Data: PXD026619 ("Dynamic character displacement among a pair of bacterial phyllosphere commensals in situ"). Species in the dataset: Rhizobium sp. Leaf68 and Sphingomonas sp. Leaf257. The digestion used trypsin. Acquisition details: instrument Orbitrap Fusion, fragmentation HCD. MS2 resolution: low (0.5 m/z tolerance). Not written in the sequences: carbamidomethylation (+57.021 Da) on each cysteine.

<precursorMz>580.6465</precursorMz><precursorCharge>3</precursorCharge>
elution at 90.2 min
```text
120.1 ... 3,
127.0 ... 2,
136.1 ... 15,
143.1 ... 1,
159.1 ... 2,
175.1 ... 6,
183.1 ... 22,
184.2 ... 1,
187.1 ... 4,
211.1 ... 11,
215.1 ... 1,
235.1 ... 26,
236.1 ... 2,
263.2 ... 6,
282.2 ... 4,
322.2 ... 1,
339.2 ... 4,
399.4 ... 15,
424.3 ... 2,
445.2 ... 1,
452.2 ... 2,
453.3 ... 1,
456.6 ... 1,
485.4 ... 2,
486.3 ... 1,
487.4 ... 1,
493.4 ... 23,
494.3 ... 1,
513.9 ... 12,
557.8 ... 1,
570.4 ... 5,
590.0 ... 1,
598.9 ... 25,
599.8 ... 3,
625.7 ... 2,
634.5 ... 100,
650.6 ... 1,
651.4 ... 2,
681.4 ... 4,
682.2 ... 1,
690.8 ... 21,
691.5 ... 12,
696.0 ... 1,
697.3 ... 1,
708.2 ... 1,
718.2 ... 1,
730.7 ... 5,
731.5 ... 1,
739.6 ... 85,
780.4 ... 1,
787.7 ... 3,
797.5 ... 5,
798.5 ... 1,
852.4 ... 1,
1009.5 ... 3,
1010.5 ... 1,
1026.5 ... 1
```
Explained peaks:
- 175.1: y1
- 797.5: y6
- 399.4: y6^2
- 513.9: y9^2
- 570.4: y10^2
- 598.9: y11^2
- 634.5: y12^2
- 690.8: y13^2
- 739.6: y14^2
- 493.4: y14^3
- 263.2: b2
- 1009.5: y9-NH3
- 235.1: a2
- 120.1: imm F
- 136.1: imm Y
- 798.5: y6 isotope
- 1010.5: y9-NH3 isotope
Best candidate: YVPLAGIGGDFFATRR
Confidence in the match: 0.50
Not ruled out: YVPLAGLGGDFFATRR, 0.50
Precursor neutral mass: 1738.918 Da